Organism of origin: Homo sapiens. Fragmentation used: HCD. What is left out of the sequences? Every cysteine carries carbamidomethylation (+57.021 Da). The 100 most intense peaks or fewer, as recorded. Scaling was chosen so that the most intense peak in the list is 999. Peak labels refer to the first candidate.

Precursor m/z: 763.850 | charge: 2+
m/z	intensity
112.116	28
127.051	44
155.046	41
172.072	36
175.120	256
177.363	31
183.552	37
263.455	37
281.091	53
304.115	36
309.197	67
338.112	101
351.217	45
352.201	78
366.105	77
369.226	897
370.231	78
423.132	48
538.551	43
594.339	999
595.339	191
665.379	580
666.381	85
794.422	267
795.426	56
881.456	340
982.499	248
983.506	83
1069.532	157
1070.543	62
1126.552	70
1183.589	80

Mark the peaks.
y1 +R 175.120, y3 +PP 369.226, y5 +PQ 594.339, y6 +A 665.379, y7 +E 794.422, y8 +S 881.456, y9 +T 982.499, y10 +S 1069.532, y11 +G 1126.552, y12 +G 1183.589, b2 +GN 172.072, y3-H2O 351.217, y3-NH3 352.201, b2-NH3 155.046, y3 M+1 370.231, y5 M+1 595.339, y6 M+1 666.381, y7 M+1 795.426, y9 M+1 983.506, y10 M+1 1070.543

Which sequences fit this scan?
GNGDGGSTSEAPQPPR
Confidence: 99%

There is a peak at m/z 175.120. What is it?
m/z 175.120 = y1; the last residue (R), charge 1+.

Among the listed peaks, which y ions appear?
y1, y3, y5, y6, y7, y8, y9, y10, y11 and y12.

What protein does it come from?
Mortality factor 4-like protein 2 (MORF4L2, Q15014), residues 84 to 99.

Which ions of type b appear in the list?
b2.